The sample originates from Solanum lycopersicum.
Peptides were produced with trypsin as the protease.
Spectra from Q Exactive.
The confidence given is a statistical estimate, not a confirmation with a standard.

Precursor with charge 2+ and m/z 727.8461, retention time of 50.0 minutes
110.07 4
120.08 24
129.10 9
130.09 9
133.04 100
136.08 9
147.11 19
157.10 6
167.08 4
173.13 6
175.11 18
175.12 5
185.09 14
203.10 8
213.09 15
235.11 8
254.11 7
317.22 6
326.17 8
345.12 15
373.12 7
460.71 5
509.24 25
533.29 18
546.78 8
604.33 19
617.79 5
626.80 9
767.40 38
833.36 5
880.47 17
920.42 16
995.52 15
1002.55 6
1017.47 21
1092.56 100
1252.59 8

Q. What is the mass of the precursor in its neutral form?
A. 1453.678 Da. Working: subtract the proton mass 1.00728 from the m/z, then multiply by 2.

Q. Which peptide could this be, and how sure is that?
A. TTC(cam)PDIYASEGIK
Reliability: 99%

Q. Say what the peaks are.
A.
- 129.10: y1-H2O
- 130.09: y1-NH3
- 133.04: immonium C(cam)
- 136.08: immonium Y
- 147.11: y1
- 175.11: a2
- 185.09: b2-H2O
- 203.10: b2
- 213.09: internal-PD
- 235.11: internal-YA
- 317.22: y3
- 326.17: internal-PDI
- 345.12: b3-H2O
- 373.12: internal-C(cam)PD
- 533.29: y5
- 546.78: y10++
- 604.33: y6
- 617.79: y11-H2O++
- 626.80: y11++
- 767.40: y7
- 833.36: b7-H2O
- 880.47: y8
- 995.52: y9
- 1092.56: y10
- 1252.59: y11

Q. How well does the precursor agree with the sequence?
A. Error in ppm: +1.2 (calculated m/z 727.8452).

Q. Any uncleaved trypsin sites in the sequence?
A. Zero missed sites.